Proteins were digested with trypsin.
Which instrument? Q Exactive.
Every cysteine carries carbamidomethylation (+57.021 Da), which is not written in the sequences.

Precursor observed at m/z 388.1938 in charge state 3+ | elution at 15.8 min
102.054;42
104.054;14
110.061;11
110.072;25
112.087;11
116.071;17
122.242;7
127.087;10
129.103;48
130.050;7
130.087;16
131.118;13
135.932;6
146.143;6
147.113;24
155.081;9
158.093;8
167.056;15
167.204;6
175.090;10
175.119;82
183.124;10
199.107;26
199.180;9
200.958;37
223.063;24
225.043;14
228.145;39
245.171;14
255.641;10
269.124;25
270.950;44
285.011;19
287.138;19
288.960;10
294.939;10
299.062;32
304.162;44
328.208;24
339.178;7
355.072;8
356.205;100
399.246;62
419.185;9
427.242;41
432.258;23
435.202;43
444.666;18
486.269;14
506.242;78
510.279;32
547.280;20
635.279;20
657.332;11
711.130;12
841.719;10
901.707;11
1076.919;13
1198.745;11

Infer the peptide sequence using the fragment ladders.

A precursor at m/z 388.1938 with charge 3+ means a neutral mass of 1161.560 Da.

From a start of water plus a proton (19.018), the y ions read from the C-terminal end:
y1 175.119: +156.101 = R
y2 304.162: +129.043 = E
y3 435.202: +131.040 = M
y4 506.242: +71.040 = A
y5 635.279: +129.037 = E
From: last y ion; to: whole peptide (MH+); difference: 527.29 = unidentified residues

b ions: N-terminus first, starting mass one proton (1.007):
b2 228.145: +227.138 = perhaps A + R, or L/I + N, or Q + V (order unknown)
b3 356.205: +128.060 = Q
b4 427.242: +71.037 = A
b6 657.332: +230.090 = perhaps E + T, or M + V (order unknown)

From b 427.242, y 635.279 and the neutral mass: 101.05 = T

These steps get as far as {227.138}QATEAMER, leaving the gaps open.

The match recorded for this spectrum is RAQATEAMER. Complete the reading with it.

- RA: calculated 227.138, observed 227.138
The whole peptide comes to 1161.556 Da, against 1161.560 measured.

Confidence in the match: high
Annotation:
- Imm-E, 102.054
- Imm-M, 104.054
- Imm-R-NH3, 112.087
- y(1)-NH3, 158.093
- y(1), 175.119
- b(2), 228.145
- b(5)-H2O 2+, 255.641
- y(2)-NH3, 287.138
- y(2), 304.162
- a(3), 328.208
- b(3)-NH3, 339.178
- b(3), 356.205
- a(4), 399.246
- b(4), 427.242
- y(3), 435.202
- y(4), 506.242
- b(5)-H2O, 510.279
- y(5), 635.279
- b(6), 657.332